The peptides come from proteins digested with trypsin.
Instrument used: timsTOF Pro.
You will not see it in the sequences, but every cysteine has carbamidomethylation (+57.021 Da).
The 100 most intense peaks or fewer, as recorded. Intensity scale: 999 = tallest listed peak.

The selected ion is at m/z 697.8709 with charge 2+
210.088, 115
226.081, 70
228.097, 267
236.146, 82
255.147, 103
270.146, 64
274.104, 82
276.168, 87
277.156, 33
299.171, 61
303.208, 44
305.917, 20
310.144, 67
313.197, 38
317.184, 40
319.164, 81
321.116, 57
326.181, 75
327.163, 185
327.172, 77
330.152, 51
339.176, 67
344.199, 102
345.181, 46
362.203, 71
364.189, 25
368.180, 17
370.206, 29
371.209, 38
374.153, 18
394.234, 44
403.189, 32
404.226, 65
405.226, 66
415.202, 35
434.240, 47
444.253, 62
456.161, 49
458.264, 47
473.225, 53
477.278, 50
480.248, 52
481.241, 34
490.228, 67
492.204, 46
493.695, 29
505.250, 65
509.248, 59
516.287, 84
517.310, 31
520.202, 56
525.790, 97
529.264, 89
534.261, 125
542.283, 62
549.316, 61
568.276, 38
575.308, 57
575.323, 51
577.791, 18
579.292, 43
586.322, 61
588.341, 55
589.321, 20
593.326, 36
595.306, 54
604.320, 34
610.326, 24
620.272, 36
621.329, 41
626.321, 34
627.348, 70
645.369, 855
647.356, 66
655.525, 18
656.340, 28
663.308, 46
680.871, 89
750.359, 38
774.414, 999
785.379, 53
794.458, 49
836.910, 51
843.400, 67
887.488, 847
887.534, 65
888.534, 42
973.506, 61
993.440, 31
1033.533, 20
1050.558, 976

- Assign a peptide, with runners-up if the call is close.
  * GSTVYIEGALQTR (high, 99%)

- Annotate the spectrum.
  228.097 -> b(3)-H2O, 276.168 -> y(2), 277.156 -> internal-YI, 317.184 -> a(4), 327.163 -> b(4)-H2O, 345.181 -> b(4), 364.189 -> internal-TVY, 404.226 -> y(3), 444.253 -> y(8)^2+, 490.228 -> b(5)-H2O, 517.310 -> y(4), 525.790 -> y(9)^2+, 575.323 -> y(10)^2+, 588.341 -> y(5), 621.329 -> b(6), 627.348 -> y(6)-H2O, 645.369 -> y(6), 750.359 -> b(7), 774.414 -> y(7), 887.488 -> y(8), 973.506 -> b(10)-H2O, 1033.533 -> y(9)-NH3, 1050.558 -> y(9)

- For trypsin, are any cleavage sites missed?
  No missed sites.

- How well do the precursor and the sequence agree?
  The m/z calculates to 697.8673, so the error is +5.1 ppm.

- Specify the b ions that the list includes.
  b4, b6 and b7.